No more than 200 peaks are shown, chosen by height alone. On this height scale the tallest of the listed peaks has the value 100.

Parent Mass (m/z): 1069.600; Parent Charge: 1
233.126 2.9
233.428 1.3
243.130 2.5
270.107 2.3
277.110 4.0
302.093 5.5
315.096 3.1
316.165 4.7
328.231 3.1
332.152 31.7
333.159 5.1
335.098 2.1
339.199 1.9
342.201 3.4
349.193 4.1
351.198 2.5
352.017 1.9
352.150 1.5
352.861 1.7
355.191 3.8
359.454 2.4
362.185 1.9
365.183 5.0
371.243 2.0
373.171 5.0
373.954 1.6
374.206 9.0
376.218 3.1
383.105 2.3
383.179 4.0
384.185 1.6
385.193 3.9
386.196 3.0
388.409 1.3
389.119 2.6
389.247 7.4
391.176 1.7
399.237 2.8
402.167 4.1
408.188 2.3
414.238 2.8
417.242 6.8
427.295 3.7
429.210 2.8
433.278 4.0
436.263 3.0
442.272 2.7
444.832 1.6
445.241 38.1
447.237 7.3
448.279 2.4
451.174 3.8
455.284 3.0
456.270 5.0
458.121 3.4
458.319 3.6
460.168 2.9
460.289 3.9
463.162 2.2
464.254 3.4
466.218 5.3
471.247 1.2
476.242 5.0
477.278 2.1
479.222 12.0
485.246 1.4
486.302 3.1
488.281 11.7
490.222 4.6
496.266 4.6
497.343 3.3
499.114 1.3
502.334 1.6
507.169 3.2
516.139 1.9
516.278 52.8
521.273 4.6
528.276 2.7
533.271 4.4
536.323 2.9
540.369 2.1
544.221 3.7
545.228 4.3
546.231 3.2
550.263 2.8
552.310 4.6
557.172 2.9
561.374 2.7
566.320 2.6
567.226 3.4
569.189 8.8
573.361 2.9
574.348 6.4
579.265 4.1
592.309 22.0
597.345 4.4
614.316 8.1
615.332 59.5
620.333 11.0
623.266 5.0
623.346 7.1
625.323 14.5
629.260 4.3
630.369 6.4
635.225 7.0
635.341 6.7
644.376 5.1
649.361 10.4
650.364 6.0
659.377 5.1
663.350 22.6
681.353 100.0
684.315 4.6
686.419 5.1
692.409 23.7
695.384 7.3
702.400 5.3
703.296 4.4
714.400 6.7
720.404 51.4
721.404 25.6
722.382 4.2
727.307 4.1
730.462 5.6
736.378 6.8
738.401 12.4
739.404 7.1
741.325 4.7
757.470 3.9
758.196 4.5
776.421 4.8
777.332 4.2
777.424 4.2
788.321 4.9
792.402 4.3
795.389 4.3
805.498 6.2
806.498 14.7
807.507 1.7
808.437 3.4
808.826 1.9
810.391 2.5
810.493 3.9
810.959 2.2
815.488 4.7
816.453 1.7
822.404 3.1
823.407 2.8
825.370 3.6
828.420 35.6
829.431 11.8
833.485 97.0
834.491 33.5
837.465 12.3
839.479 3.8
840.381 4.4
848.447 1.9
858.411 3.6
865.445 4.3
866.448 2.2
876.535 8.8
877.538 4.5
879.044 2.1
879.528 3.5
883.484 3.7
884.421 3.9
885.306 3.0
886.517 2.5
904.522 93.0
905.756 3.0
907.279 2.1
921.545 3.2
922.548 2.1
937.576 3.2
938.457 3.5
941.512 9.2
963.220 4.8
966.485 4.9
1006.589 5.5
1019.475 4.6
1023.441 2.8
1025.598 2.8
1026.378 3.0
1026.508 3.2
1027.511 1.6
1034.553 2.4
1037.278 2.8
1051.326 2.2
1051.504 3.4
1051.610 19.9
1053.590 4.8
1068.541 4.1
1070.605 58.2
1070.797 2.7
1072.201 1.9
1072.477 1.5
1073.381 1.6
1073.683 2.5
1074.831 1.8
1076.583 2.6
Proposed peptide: KLFPYALAF
Probability correct: 0.99
Modifications: none | Elemental formula: C56H80N10O11 | Theoretical neutral mass: 1068.6008 Da | Matched intensity: 45% | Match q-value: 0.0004 | Precursor neutral mass: 1068.593 Da
Ion assignments:
681.353 → y6
828.420 → y7
941.512 → y8
389.247 → b3
486.302 → b4
649.361 → b5
720.404 → b6
833.485 → b7
904.522 → b8
702.400 → b6-H2O
815.488 → b7-H2O
816.453 → b7-NH3
886.517 → b8-H2O
692.409 → a6
805.498 → a7
876.535 → a8
332.152 → internal PYA
408.188 → internal FPY
445.241 → internal PYAL
479.222 → internal FPYA
516.278 → internal PYALA
521.273 → internal LFPY
333.159 → internal PYA isotope
650.364 → b5 isotope
721.404 → b6 isotope
829.431 → y7 isotope
834.491 → b7 isotope
877.538 → a8 isotope

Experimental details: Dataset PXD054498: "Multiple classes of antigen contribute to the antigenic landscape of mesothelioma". Species sampled: Homo sapiens. Sample conditions: material: pleural effusion cells; clinical group: epithelioid malignant pleural mesothelioma; extract: HLA class I peptides (W6/32 immunoprecipitation). The peptides were measured without protease digestion. The measurements were made on Bruker Daltonics timsTOF series.